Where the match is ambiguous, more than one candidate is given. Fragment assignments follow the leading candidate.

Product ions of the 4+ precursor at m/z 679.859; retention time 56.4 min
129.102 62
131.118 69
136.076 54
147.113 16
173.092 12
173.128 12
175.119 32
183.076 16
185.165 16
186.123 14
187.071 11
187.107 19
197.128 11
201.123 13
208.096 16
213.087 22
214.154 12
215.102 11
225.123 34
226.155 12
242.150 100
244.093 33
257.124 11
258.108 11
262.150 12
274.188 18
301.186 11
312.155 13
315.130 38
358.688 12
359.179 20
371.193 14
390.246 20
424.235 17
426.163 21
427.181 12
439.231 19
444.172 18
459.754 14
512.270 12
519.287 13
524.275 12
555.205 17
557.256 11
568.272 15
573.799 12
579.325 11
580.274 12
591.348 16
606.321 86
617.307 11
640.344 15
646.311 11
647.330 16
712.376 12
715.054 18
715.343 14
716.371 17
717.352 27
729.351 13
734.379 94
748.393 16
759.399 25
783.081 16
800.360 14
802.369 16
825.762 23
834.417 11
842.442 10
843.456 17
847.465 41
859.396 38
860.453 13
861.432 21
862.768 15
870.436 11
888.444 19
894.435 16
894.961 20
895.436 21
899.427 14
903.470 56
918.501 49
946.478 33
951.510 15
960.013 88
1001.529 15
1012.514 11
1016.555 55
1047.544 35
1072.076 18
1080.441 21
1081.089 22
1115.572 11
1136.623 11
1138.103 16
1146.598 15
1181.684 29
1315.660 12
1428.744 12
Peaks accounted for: 175.119: y(1)+, 262.150: y(2)+, 390.246: y(3)+, 519.287: y(4)+, 606.321: y(5)+, 734.379: y(6)+, 847.465: y(7)+, 424.235: y(7)++, 918.501: y(8)+, 459.754: y(8)++, 1047.544: y(9)+, 524.275: y(9)++, 903.470: y(16)++, 960.013: y(17)++, 640.344: y(17)+++, 1016.555: y(18)++, 1138.103: y(20)++, 825.762: y(22)+++, 242.150: b(2)+, 371.193: b(3)+, 557.256: b(5)+, 716.371: y(6)-H2O+, 717.352: y(6)-NH3+, 358.688: y(6)-H2O++, 359.179: y(6)-NH3++, 894.961: y(16)-NH3++, 1072.076: y(19)-NH3++, 225.123: b(2)-NH3+, 214.154: a(2)+, 173.128: int LS-CO, 187.071: int AD, 201.123: int LS, 244.093: int DQ, 258.108: int QE, 315.130: int ADQ, 444.172: int QEAD
Call: LQEADQLLSTRTEALEALQSEKSR
P(correct): 99%
Not ruled out: none
Chemical formula: C113H194N34O43
Calculated monoisotopic mass: 2715.4039 Da
Source protein: Golgin subfamily A member 5 (GOLGA5, Q8TBA6)
Location: 308-331
Residues the ladder does not order: L1-Q2, S9-L15

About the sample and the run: This one is from Homo sapiens. Recorded for this sample: clinical group: histologically normal; time: fetal; material: ovary; extract: basic reversed-phase peptide fractionation; method: basic reversed-phase fractionation, LTQ Orbitrap Elite; fraction: 11. Digestion was done with trypsin. Fragmentation was carried out by HCD.